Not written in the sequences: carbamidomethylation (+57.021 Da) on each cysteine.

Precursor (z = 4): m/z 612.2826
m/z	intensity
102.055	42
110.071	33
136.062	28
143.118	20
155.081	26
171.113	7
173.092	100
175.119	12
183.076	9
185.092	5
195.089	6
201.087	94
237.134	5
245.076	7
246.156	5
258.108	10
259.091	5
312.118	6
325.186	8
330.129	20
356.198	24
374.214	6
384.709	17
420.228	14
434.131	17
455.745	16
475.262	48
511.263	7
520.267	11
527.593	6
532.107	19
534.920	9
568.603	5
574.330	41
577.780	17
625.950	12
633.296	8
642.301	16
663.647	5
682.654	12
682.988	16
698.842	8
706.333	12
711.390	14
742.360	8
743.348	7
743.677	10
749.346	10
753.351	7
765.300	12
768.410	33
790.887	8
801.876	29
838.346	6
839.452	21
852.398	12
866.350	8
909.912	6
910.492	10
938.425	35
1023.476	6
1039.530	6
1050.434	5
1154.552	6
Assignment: AEEAGIGDTPSLEDEAAGHVTQAR, carrying a sodium ion in place of a proton (+21.982 Da) at an undetermined site [very likely]
Annotated peaks:
102.06,Imm-E
110.07,Imm-H
143.12,internal GI-CO
171.11,internal GI
173.09,a(2)
175.12,y(1)
183.08,b(2)-H2O
185.09,internal PS
195.09,internal GH
201.09,b(2)
237.13,internal HV
245.08,internal ED
246.16,y(2)
258.11,internal EAG
259.09,internal EE
312.12,b(3)-H2O
330.13,b(3)
356.20,y(6)^2
374.21,y(3)
384.71,y(7)^2
420.23,y(8)^2
455.75,y(9)^2
475.26,y(4)
511.26,y(10)-H2O^2
520.27,y(10)^2
527.59,y(15)^3
574.33,y(5)
577.78,y(11)^2
625.95,y(18)^3
633.30,y(12)-H2O^2
642.30,y(12)^2
663.65,y(19)^3
682.65,y(20)^3
682.99,y(20)^3 M+1
698.84,y(13)^2
706.33,y(21)^3
711.39,y(6)
742.36,y(14)^2
749.35,y(22)^3
765.30,b(8)
768.41,y(7)
790.89,y(15)^2
839.45,y(8)
866.35,b(9)
909.91,y(17)^2
910.49,y(9)
938.43,y(18)^2
1023.48,y(20)^2
1039.53,y(10)
1050.43,b(11)
1154.55,y(11)

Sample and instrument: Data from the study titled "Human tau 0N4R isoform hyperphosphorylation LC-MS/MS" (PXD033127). The sample was sourced from Homo sapiens. Recorded for this sample: material: recombinant tau 0N4R protein; genotype: wild type tau; treatment: PKA then GSK-3beta phosphorylation. Proteins were digested with trypsin. MS used: Q Exactive.